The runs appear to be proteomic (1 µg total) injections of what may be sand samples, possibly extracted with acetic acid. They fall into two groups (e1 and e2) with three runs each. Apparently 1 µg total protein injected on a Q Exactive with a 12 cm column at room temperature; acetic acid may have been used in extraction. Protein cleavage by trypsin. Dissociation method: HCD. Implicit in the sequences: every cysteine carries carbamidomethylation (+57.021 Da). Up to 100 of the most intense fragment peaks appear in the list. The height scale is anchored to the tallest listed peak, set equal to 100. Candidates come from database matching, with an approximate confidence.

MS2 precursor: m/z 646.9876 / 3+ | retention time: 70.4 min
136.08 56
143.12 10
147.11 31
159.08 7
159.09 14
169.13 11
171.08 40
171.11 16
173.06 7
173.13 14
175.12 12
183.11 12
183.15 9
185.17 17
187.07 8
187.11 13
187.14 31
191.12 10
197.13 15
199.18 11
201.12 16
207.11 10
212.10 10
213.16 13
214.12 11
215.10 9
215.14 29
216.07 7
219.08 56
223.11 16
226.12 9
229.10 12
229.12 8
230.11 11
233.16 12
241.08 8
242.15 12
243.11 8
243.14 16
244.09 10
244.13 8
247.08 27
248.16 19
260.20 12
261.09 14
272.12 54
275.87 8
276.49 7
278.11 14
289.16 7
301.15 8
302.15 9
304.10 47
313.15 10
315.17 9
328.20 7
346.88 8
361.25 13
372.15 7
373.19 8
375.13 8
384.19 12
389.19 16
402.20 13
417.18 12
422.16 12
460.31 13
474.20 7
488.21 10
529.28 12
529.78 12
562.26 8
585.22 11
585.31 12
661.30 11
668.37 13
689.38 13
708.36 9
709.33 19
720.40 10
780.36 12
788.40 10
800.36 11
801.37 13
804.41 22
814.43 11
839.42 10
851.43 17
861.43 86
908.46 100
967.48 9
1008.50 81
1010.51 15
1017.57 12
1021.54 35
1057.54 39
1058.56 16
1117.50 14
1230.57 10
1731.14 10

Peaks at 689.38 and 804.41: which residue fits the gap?
Between the peaks lies a gap of 115.03, matching aspartate (D), for which the residue mass is 115.03.

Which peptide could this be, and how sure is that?
DMGIATGATIFGDDSNLIK - 0.99

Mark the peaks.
{"y(8)": 861.43, "y(9)": 1008.50, "a(2)": 219.08, "b(3)": 304.10, "y(1)": 147.11, "y(3)²⁺": 187.14, "b(2)": 247.08, "y(7)": 804.41, "a(4)": 389.19, "y(6)": 689.38, "b(4)": 417.18, "y(2)": 260.20, "int GIA": 242.15, "int ATG": 230.11, "b(9)-H2O": 800.36, "int ATG-H2O": 212.10, "b(5)": 488.21, "int SNL": 315.17, "int MGI": 302.15, "int ATGA": 301.15, "int MGIA": 373.19}

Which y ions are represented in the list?
y1, y2, y3, y6, y7, y8 and y9.

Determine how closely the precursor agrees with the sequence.
theoretical_mz=646.9874; error=+0.3 ppm.